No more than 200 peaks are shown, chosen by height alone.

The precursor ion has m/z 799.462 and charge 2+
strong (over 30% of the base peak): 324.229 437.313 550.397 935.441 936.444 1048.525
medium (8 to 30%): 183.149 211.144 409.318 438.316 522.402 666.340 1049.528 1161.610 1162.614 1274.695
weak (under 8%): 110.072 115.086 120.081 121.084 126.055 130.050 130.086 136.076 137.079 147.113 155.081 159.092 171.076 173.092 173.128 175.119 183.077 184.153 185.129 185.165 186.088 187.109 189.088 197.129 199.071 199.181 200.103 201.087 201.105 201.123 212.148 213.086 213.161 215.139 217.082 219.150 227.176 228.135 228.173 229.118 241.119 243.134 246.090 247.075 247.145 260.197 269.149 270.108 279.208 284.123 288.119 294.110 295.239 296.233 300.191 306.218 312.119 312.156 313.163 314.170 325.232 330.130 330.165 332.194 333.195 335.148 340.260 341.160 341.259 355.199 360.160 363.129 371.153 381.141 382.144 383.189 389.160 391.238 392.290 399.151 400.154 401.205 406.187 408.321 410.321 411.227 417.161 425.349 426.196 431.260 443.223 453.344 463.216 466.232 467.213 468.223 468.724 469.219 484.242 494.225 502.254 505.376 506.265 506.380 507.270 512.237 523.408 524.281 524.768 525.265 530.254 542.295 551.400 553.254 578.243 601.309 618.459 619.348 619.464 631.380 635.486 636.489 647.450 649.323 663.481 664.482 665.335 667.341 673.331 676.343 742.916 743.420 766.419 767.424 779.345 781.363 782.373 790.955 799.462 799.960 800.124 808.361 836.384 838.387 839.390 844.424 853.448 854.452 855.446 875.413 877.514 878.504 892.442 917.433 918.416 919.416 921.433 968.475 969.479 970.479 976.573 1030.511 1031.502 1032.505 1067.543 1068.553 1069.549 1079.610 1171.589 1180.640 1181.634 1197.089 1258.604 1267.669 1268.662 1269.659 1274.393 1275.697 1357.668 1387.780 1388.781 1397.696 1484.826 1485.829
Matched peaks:
- immonium F, 120.081
- immonium F M+1, 121.084
- internal PG, 155.081
- y1, 175.119
- a2, 183.149
- a2 M+1, 184.153
- internal LL-CO, 199.181
- internal DL-CO, 201.123
- b2, 211.144
- b2 M+1, 212.148
- internal LL, 227.176
- internal DL, 229.118
- internal PGD, 270.108
- a3, 296.233
- b3-H2O, 306.218
- b3, 324.229
- b3 M+1, 325.232
- internal LFA, 332.194
- internal LFA M+1, 333.195
- y2, 335.148
- internal LLL, 340.260
- internal LLL M+1, 341.259
- internal LPGD, 383.189
- y3-NH3, 389.160
- y3, 406.187
- a4, 409.318
- a4 M+1, 410.321
- b4, 437.313
- b4 M+1, 438.316
- internal LLLL, 453.344
- y8²⁺, 468.223
- y8²⁺ M+1, 468.724
- y8²⁺ M+2, 469.219
- a5, 522.402
- a5 M+1, 523.408
- y9²⁺, 524.768
- y9²⁺ M+1, 525.265
- internal PGDLF, 530.254
- b5, 550.397
- b5 M+1, 551.400
- y4, 553.254
- a6, 635.486
- a6 M+1, 636.489
- internal PLLLLP, 647.450
- b6, 663.481
- b6 M+1, 664.482
- y5, 666.340
- y5 M+1, 667.341
- y13²⁺, 742.916
- y13²⁺ M+1, 743.420
- y6, 781.363
- y6 M+1, 782.373
- p-NH3²⁺, 790.955
- p²⁺, 799.462
- p²⁺ M+1, 799.960
- y7, 838.387
- y7 M+1, 839.390
- y8-H2O, 917.433
- y8-NH3, 918.416
- y8-NH3 M+1, 919.416
- y8, 935.441
- y8 M+1, 936.444
- y9-H2O, 1030.511
- y9-NH3, 1031.502
- y9-NH3 M+1, 1032.505
- y9, 1048.525
- y9 M+1, 1049.528
- y10, 1161.610
- y10 M+1, 1162.614
- y11, 1274.695
- y11 M+1, 1275.697
- y12, 1387.780
- y12 M+1, 1388.781
- y13, 1484.826
- y13 M+1, 1485.829
Interpretation: IPLLLLPGDLFAC[Carbamidomethyl]R
Confidence: very high, 99%
Mods: carbamidomethylation on C13 | Elemental formula: C75H124N18O18S | Bond coverage: 13 of 13 | From protein: 3D-(3,5/4)-trihydroxycyclohexane-1,2-dione acylhydrolase (Decyclizing) (iolD, A0A6L9JGZ5) | Protein positions: 115-128 | Measured neutral mass: 1596.909 Da

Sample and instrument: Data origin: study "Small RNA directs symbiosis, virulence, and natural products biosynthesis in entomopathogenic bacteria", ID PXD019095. Organism: Photorhabdus laumondii. Cell pellets lysed in deoxycholate buffer, reduced with TCEP, alkylated with chloroacetamide, trypsin digested, desalted on C18 spin columns; nanoLC C18 30 min gradient on Q Exactive Plus, label-free quantification. Enzyme used for proteolysis: trypsin.